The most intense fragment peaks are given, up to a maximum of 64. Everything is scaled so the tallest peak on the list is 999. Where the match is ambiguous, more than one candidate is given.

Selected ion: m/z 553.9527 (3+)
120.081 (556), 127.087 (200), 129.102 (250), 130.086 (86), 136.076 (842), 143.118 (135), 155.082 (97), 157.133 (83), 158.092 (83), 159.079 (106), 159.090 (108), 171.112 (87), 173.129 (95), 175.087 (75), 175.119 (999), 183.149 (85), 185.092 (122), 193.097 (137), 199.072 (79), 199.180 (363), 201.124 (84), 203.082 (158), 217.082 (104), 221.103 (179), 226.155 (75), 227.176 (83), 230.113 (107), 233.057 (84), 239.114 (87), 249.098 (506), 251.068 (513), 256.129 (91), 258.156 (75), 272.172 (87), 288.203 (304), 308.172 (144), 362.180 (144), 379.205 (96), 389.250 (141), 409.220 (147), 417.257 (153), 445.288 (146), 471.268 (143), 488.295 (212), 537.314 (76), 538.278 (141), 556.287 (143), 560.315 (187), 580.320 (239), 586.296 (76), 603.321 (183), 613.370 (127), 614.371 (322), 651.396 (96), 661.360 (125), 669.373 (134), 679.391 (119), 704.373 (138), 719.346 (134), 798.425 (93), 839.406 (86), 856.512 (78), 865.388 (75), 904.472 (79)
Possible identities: {"AVHTFIESATDAAK(carb)R": "90%"}
Mass error: -0.8 ppm; Share of listed intensity explained: 32%; Backbone bonds with an ion: 10 of 14; Protein: MMS19 nucleotide excision repair protein (PTSG_05025, F2U9A6); Organism: Salpingoeca rosetta
Marked peaks:
175.119	y1
417.257	y3
488.295	y4
603.321	y5
704.373	y6
171.112	b2
308.172	b3
409.220	b4
556.287	b5
669.373	b6
158.092	y1-NH3
471.268	y4-NH3
586.296	y5-NH3
379.205	y7-H2O^2+
538.278	b5-H2O
143.118	a2
120.081	F immonium

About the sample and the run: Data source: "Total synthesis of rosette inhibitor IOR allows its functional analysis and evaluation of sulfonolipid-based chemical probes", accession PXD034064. The proteins were cleaved with trypsin.